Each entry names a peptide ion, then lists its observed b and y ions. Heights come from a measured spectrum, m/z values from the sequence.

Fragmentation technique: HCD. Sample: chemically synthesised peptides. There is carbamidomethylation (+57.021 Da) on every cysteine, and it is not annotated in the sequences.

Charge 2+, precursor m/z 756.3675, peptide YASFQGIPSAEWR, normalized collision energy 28
175.119 2 y1
235.108 14 b2
322.140 9 b3
361.198 8 y2
373.185 2 y6++
429.727 1 y7++
458.238 1 y8++
469.208 1 b4
490.241 1 y3
522.267 1 y9++
561.278 1 y4
595.801 1 y10++
597.267 2 b5
639.317 1 y11++
648.310 2 y5
654.288 3 b6
745.363 100 y6
767.372 2 b7
858.447 5 y7
915.468 34 y8
1043.527 14 y9
1190.595 4 y10
1277.627 5 y11
1348.664 1 y12

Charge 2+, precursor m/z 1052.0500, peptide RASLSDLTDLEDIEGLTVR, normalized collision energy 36
175.119 50 y1
228.146 3 b2
274.187 9 y2
315.178 3 b3
375.235 4 y3
428.262 4 b4
488.319 4 y4
515.294 5 b5
536.785 3 b10++
545.341 54 y5
630.321 100 b6
630.328 100 y11++
658.820 3 b12++
674.383 4 y6
743.405 10 b7
787.467 92 y7
844.452 4 b8
902.494 18 y8
915.460 3 b17++
959.479 82 b9
1031.537 8 y9
1072.563 9 b10
1144.621 66 y10
1201.606 12 b11
1259.648 9 y11
1316.633 58 b12
1360.695 9 y12
1429.717 3 b13
1473.780 37 y13
1558.760 8 b14
1588.807 3 y14
1675.839 3 y15

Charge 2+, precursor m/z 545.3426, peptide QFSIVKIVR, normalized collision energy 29
175.119 21 y1
274.187 11 y2
276.134 19 b2
307.721 3 y5++
363.166 8 b3
364.263 4 y6++
387.271 25 y3
407.779 24 y7++
476.250 2 b4
481.313 18 y8++
515.366 54 y4
614.435 67 y5
727.519 22 y6
814.551 100 y7
961.619 11 y8

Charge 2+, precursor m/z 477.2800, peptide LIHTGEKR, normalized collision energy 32
175.119 100 y1
227.175 23 b2
303.214 44 y2
364.196 28 y6++
489.278 38 y4
590.326 82 y5

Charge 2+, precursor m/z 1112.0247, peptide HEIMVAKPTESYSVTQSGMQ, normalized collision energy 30
147.076 72 y1
267.109 100 b2
278.117 34 y2
380.193 54 b3
422.170 38 y4
511.233 51 b4
550.229 15 y5
610.302 67 b5
681.339 71 b6
737.356 21 b13++
786.890 13 b14++
809.434 22 b7
837.414 15 b15++
901.443 16 b16++
973.470 15 b18++
1136.577 21 b10
1223.609 15 b11
1572.773 25 b14

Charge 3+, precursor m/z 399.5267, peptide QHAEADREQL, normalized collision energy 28
132.102 100 y1
233.606 17 b4++
266.125 30 b2
337.162 34 b3
466.204 46 b4
469.210 88 b8++
537.242 14 b5
545.304 13 y4
660.331 21 y5

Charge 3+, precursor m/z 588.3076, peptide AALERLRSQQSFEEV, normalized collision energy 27
118.086 20 y1
143.081 1 b2
247.129 4 y2
376.171 1 y3
513.296 1 b9++
577.325 5 b10++
620.841 13 b11++
694.376 31 b12++
758.897 80 b13++
810.921 2 y13++
823.418 100 b14++

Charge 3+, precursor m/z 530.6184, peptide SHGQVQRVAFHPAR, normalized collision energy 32
175.119 12 y1
225.098 30 b2
282.120 2 b3
343.209 7 y3
480.268 2 y4
482.260 2 b9++
541.304 2 y9++
590.839 6 y10++
627.336 2 y5
654.868 8 y11++
683.379 100 y12++
698.373 2 y6
797.442 2 y7

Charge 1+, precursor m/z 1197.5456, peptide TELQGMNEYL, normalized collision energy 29
231.098 54 b2
295.165 19 y2
344.182 22 b3
472.240 25 b4
529.262 30 b5
660.302 35 b6
726.313 20 y6
774.345 21 b7
854.371 20 y7
903.388 100 b8
967.455 24 y8
1066.451 33 b9